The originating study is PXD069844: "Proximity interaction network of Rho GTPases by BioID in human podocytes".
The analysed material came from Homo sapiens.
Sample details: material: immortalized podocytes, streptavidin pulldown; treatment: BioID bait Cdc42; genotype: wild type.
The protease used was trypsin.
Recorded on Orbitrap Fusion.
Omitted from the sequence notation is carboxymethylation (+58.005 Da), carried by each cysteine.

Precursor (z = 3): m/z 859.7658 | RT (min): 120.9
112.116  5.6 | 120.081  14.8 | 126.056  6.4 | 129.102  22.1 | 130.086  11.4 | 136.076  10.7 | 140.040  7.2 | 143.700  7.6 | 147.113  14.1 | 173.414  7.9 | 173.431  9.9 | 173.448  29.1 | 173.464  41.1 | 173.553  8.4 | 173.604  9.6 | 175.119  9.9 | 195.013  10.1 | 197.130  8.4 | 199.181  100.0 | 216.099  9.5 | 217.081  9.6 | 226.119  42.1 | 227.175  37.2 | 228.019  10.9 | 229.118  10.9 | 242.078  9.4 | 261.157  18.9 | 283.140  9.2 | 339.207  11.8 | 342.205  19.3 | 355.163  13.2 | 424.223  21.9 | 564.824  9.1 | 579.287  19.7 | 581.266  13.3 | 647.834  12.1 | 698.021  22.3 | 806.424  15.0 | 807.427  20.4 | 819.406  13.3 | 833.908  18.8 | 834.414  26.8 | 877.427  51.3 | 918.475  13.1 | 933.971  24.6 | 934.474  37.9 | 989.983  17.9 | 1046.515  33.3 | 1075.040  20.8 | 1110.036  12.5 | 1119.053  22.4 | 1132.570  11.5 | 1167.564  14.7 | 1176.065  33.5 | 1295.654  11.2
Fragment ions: none
First choice: not identified